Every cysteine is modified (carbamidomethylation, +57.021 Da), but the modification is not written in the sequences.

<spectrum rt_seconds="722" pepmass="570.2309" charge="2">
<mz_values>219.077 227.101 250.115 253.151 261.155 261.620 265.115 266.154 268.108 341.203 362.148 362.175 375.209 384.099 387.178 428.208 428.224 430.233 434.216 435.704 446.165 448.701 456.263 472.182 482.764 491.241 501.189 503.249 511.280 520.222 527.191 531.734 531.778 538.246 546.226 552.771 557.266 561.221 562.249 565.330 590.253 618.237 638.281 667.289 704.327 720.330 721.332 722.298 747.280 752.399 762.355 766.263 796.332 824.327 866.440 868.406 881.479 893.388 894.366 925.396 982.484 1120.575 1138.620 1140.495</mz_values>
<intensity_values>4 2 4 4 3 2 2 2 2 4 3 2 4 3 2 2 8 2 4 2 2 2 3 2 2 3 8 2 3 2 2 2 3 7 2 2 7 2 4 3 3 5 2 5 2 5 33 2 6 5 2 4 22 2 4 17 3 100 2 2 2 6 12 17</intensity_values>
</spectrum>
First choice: DMPEEDFEK, 0.99
PTMs: none
Chemical formula: C48H70N10O20S
Precursor mass error: -1.4 ppm
Share of listed intensity explained: 39%
Bond coverage: 4 of 8
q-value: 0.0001
Residues the ladder does not order: D1-M2, D6-K9
Fragment assignments: 538.246 = y4, 667.289 = y5, 796.332 = y6, 893.388 = y7, 219.077 = a2, 561.221 = precursor-H2O++, 618.237 = int. PEEDF, 747.280 = int. PEEDFE

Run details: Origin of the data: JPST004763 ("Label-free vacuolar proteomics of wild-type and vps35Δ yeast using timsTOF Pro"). Organism of origin: Saccharomyces cerevisiae. Conditions of this sample: strain: BY4741; material: isolated vacuoles; genotype: vps35 deletion; time: stationary phase. Peptides were generated by digestion with trypsin. MS/MS acquired on timsTOF Pro.